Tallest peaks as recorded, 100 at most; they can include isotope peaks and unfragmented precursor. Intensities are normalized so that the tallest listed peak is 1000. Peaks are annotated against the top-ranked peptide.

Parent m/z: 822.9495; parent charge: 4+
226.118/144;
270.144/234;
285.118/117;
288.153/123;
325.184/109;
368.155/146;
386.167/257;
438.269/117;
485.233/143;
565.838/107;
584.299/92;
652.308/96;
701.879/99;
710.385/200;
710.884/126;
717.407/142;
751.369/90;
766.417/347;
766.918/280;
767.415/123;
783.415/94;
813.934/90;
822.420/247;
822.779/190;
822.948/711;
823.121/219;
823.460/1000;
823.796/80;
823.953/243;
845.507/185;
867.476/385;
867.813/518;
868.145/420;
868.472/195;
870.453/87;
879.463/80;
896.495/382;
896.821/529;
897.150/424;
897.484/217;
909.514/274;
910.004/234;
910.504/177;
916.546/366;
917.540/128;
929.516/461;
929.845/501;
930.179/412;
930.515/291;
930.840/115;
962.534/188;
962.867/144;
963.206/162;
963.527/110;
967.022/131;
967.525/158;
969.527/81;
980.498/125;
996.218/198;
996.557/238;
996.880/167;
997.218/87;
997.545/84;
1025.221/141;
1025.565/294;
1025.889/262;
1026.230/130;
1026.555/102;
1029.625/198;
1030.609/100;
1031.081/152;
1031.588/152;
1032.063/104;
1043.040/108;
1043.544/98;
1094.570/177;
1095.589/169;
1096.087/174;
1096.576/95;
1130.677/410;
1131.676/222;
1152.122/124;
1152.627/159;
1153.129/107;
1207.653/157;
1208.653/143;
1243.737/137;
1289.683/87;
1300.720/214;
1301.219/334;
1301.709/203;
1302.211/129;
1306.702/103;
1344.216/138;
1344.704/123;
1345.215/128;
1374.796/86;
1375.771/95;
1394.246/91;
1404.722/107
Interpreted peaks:
* 717.407 = y7
* 845.507 = y8
* 916.546 = y9
* 1029.625 = y10
* 1130.677 = y11
* 565.838 = y11^2
* 1243.737 = y12
* 1374.796 = y13
* 909.514 = y17^2
* 967.022 = y18^2
* 1031.081 = y19^2
* 1095.589 = y20^2
* 1152.122 = y21^2
* 1300.720 = y24^2
* 867.476 = y24^3
* 1344.216 = y25^2
* 896.495 = y25^3
* 929.516 = y26^3
* 962.534 = y27^3
* 996.218 = y28^3
* 1025.221 = y29^3
* 285.118 = b3-H2O
* 386.167 = b4-H2O
* 485.233 = b5-H2O
* 584.299 = b6-H2O
* 822.948 = p^4
* 270.144 = STV-H2O internal
* 288.153 = STV internal
* 867.813 = y24^3+i
* 868.145 = y24^3+2i
* 868.472 = y24^3+3i
* 929.845 = y26^3+i
* 930.179 = y26^3+2i
* 930.515 = y26^3+3i
* 962.867 = y27^3+i
* 963.206 = y27^3+2i
* 967.525 = y18^2+i
* 996.557 = y28^3+i
* 1025.565 = y29^3+i
* 1031.588 = y19^2+i
* 1096.087 = y20^2+i
* 1131.676 = y11+i
* 1152.627 = y21^2+i
* 1153.129 = y21^2+2i
* 1301.219 = y24^2+i
* 1301.709 = y24^2+2i
* 1302.211 = y24^2+3i
Likeliest peptide: NTSTVVSPSLLEKDPAFQMITIAKETGLGLK
Estimated confidence: 99%
Mods: none | Error: +0.1 ppm | Matched intensity: 55% | Backbone bonds with an ion: 18 of 30 | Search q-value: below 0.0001

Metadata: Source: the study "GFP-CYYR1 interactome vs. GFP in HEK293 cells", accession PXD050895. The sample originates from Homo sapiens. Sample details: strain: HEK293; material: cell lysate; extract: GFP-Trap affinity pull-down. Digestion was done with trypsin. Mass spectrometer: Q Exactive HF-X. Fragmentation method: HCD.